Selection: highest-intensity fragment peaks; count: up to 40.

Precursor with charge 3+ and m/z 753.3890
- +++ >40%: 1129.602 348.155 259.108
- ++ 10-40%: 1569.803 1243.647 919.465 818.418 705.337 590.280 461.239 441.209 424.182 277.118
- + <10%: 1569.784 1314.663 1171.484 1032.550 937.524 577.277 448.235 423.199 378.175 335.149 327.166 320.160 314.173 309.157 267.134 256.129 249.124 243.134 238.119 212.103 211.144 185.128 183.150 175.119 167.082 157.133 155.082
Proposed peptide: [+42.0106]-SFAIEVPGTANPLTLQELC[+57.0215]R
Est. probability: 99%
Mods: acetylation on the N-terminus and carbamidomethylation on C19; Elemental formula: C99H160N26O32S; Theoretical neutral mass: 2257.1413 Da; Bonds covered: 15 of 19; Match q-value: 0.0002; Precursor neutral mass: 2257.145 Da; Order not shown by the fragments: S1-F2, P7-A10
Peak annotations:
  348.155 b3+
  1129.602 y9+
  259.108 b2-H2O+
  461.239 b4+
  277.118 b2+
  919.465 y7+
  441.209 internal PGTAN
  590.280 b5+
  1243.647 y10+
  705.337 y5+
  818.418 y6+
  1569.803 y14+
  243.134 internal IE
  256.129 internal PGT
  1032.550 y8+
  183.150 internal PL-CO
  327.166 internal PGTA
  211.144 internal PL
  448.235 y3+
  335.149 y2+
  577.277 y4+
  155.082 internal PG
  314.173 internal AIE
  175.119 y1+
  249.124 a2+
  238.119 internal PGT-H2O
  185.128 internal AI
  157.133 internal AI-CO
  320.160 a3+
  212.103 internal NP

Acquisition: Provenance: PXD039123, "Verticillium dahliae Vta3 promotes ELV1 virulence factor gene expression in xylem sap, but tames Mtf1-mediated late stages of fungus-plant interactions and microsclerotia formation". Taxon: Verticillium dahliae JR2. Recorded for this sample: strain: JR2; material: mycelium; medium: potato dextrose medium; time: 5 days growth; extract: GFP-Trap pull-down eluate. The digesting enzyme was trypsin. The mass spectrometer was Q Exactive HF. Multiply charged fragments may be listed at their singly charged m/z, since the data were charge-deconvoluted.